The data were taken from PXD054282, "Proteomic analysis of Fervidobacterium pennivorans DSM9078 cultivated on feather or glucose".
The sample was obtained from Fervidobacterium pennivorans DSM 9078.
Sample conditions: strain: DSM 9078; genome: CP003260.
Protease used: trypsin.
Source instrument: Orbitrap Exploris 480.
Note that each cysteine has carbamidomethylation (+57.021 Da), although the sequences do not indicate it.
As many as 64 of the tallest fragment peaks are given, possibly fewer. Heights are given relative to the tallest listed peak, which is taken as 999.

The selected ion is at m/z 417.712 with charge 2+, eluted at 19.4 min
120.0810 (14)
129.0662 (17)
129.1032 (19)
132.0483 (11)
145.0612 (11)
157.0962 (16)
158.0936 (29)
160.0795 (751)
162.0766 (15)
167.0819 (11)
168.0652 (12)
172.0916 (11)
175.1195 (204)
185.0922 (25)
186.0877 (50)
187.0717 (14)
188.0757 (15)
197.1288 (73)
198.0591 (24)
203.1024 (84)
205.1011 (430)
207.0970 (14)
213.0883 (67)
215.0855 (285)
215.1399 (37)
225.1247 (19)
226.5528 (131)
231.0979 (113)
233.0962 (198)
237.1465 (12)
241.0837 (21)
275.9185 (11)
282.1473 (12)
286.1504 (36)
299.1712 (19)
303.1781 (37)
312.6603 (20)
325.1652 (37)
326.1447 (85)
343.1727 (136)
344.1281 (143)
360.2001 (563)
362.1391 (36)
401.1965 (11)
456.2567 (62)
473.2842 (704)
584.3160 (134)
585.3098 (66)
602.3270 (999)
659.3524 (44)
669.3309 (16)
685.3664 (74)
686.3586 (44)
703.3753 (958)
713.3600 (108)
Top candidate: MTEIGQR 99%
Modifications: none
Monoisotopic mass: 833.4065 Da
Share of listed intensity explained: 76%
Cleavages seen: 6 of 6
Measured neutral mass: 833.409 Da
Order not shown by the fragments: none
Peak annotations: 158.0936 [y1-NH3]; 175.1195 [y1]; 186.0877 [internal GQ]; 203.1024 [internal TE-CO]; 205.1011 [a2]; 213.0883 [internal TE-H2O]; 215.0855 [b2-H2O]; 231.0979 [internal TE]; 233.0962 [b2]; 237.1465 [y4^2]; 286.1504 [y2-NH3]; 299.1712 [internal IGQ]; 303.1781 [y2]; 343.1727 [y3-NH3]; 344.1281 [b3-H2O]; 360.2001 [y3]; 362.1391 [b3]; 456.2567 [y4-NH3]; 473.2842 [y4]; 584.3160 [y5-H2O]; 602.3270 [y5]; 685.3664 [y6-H2O]; 703.3753 [y6]